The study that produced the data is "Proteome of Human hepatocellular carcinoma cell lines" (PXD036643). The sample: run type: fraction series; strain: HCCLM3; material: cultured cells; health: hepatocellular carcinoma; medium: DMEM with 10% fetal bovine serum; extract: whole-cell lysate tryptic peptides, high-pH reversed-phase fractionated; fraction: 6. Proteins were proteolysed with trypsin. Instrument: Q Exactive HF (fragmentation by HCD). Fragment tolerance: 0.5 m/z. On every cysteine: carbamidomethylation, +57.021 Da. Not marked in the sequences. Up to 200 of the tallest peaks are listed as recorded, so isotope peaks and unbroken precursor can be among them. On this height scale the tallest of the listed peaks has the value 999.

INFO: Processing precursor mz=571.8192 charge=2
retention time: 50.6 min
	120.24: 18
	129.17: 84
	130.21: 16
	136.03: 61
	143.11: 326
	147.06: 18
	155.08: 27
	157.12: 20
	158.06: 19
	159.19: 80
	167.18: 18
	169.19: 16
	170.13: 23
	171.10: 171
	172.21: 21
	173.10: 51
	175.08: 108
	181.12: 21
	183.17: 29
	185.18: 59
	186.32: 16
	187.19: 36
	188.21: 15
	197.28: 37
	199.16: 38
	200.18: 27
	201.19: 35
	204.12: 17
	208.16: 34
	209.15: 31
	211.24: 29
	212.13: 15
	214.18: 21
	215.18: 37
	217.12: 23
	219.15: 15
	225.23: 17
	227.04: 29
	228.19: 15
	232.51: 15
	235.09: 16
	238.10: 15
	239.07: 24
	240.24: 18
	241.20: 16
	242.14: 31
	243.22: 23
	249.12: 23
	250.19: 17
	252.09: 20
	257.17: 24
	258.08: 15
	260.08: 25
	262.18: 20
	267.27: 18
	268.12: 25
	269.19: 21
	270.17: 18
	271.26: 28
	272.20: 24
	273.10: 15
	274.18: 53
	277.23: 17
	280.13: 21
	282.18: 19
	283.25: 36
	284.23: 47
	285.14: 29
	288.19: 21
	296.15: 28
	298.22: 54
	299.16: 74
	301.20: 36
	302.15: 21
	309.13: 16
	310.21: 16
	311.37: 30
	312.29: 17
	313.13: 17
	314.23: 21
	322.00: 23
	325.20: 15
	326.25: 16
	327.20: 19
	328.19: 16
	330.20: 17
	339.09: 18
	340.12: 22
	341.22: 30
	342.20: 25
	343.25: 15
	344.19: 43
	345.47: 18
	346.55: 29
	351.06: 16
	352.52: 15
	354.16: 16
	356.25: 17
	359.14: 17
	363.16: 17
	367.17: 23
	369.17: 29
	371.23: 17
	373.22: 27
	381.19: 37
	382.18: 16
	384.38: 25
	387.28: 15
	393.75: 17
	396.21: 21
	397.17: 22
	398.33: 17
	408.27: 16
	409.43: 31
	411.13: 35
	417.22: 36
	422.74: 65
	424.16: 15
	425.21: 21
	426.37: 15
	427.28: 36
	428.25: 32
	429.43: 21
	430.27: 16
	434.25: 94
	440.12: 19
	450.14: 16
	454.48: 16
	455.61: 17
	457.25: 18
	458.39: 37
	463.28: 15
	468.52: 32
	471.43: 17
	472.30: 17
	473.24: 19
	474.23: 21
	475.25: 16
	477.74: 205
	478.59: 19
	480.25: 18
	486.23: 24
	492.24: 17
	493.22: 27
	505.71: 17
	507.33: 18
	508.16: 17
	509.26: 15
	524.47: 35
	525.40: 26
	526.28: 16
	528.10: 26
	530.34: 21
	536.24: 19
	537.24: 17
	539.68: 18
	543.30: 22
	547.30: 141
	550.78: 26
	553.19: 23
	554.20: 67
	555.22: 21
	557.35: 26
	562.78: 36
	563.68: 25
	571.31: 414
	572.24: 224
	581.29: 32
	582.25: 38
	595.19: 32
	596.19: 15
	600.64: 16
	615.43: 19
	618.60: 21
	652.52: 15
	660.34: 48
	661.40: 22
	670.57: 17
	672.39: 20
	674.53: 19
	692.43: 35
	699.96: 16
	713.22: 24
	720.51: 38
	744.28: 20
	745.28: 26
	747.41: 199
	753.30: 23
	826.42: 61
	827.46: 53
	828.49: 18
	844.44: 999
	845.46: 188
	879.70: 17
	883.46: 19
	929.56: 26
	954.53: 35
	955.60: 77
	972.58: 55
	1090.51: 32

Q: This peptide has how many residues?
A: 10 residues.

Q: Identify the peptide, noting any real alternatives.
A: GIQPSLLCVR [99%]

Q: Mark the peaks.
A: 175.08 [y1], 274.18 [y2], 434.25 [y3], 547.30 [y4], 660.34 [y5], 747.41 [y6], 844.44 [y7], 972.58 [y8], 171.10 [b2], 299.16 [b3], 396.21 [b4], 157.12 [y1-H2O], 257.17 [y2-NH3], 417.22 [y3-NH3], 826.42 [y7-H2O], 954.53 [y8-H2O], 477.74 [y8-H2O++], 692.43 [b7-NH3], 143.11 [a2], 271.26 [a3], 661.40 [y5 isotope], 845.46 [y7 isotope]

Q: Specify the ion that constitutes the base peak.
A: Peak at m/z 844.44, assigned y7: the last 7 residues (PSLLCVR), charge 1+.

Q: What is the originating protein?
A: Melanotransferrin (MELTF, P08582), residues 47 to 56.

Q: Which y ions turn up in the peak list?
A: y1, y2, y3, y4, y5, y6, y7 and y8.

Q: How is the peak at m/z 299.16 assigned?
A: Ion: b3. m/z: 299.16. Corresponds to the first 3 residues (GIQ), charge 1+.